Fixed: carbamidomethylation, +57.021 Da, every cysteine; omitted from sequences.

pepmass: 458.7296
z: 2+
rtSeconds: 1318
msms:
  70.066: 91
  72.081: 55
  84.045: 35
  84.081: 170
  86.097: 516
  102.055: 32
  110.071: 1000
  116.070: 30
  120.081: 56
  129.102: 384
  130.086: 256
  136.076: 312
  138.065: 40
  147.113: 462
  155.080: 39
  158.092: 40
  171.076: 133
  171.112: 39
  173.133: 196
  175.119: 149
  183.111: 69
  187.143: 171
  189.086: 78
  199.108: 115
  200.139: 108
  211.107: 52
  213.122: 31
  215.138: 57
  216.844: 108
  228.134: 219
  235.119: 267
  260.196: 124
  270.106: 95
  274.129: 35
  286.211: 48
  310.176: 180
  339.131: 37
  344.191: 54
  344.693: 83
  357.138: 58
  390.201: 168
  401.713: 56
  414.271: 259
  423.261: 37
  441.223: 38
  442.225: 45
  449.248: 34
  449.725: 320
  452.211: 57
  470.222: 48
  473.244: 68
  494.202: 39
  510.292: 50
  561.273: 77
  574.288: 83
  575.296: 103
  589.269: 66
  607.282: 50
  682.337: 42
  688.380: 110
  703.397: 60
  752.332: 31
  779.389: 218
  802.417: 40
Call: HPGDSIYK
Estimated probability: 0.99
Modified residues: none
Intensity explained: 61%
Bonds covered: 6 of 7
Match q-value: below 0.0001
Source protein: [Pyruvate dehydrogenase [acetyl-transferring]]-phosphatase 2, mitochondrial (Pdp2, Q504M2)
Residues: 195-202
Observed mass: 915.445 Da
Residues whose order the peaks leave open: G3-D4
Interpreted peaks:
- Imm-P, 70.066
- Imm-K-NH3, 84.081
- Imm-L/I, 86.097
- Imm-H, 110.071
- y1-H2O, 129.102
- y1-NH3, 130.086
- Imm-Y, 136.076
- y1, 147.113
- internal-PG, 155.080
- b2, 235.119
- internal-PGD, 270.106
- b3-H2O, 274.129
- y2, 310.176
- internal-PGDS, 357.138
- y7++, 390.201
- y3, 423.261
- p-H2O++, 449.725
- internal-PGDSI, 470.222
- b5, 494.202
- y4, 510.292
- b6-H2O, 589.269
- b6, 607.282
- y6, 682.337
- b7-H2O, 752.332
- y7, 779.389

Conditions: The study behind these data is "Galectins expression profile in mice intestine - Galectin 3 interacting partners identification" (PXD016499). Derived from Mus musculus. Conditions of this sample: strain: C57BL/6; material: jejunum enterocytes. Digestion protease: trypsin. Tandem mass spectra were obtained by HCD.